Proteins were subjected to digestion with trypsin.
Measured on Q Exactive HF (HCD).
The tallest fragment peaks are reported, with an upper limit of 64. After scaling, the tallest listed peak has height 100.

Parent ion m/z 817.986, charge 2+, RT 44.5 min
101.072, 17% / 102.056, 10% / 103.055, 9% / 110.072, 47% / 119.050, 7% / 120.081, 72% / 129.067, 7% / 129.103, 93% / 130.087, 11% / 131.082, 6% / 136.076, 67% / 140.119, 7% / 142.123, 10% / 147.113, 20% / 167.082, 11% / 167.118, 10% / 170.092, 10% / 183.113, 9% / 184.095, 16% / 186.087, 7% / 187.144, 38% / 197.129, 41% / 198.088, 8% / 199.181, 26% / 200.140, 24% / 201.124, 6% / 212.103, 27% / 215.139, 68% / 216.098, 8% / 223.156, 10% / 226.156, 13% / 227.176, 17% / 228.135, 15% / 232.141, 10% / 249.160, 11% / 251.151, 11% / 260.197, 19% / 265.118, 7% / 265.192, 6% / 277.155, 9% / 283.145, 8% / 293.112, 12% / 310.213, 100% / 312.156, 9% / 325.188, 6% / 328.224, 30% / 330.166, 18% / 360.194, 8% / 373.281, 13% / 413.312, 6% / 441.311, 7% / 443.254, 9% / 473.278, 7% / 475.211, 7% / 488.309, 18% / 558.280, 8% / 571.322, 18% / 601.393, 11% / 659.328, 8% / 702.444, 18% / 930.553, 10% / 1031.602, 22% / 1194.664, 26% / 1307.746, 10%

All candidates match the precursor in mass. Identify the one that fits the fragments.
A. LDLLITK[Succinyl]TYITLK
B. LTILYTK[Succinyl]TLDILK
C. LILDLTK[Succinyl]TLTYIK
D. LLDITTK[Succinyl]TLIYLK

Chosen: B (LTILYTK[Succinyl]TLDILK).

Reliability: almost certain, 99%
Peak annotations:
* 147.113 = y1
* 260.197 = y2
* 373.281 = y3
* 488.309 = y4
* 601.393 = y5
* 702.444 = y6
* 930.553 = y7
* 1031.602 = y8
* 1194.664 = y9
* 1307.746 = y10
* 215.139 = b2
* 328.224 = b3
* 441.311 = b4
* 129.103 = y1-H2O
* 130.087 = y1-NH3
* 197.129 = b2-H2O
* 310.213 = b3-H2O
* 187.144 = a2
* 413.312 = a4
* 199.181 = IL-CO internal
* 227.176 = IL internal
* 249.160 = LY-CO internal
* 265.118 = YT internal
* 277.155 = LY internal
* 312.156 = TK[Succinyl]-H2O internal
* 330.166 = TK[Succinyl] internal
* 443.254 = K[Succinyl]TL internal
* 558.280 = K[Succinyl]TLD internal
* 136.076 = Y immonium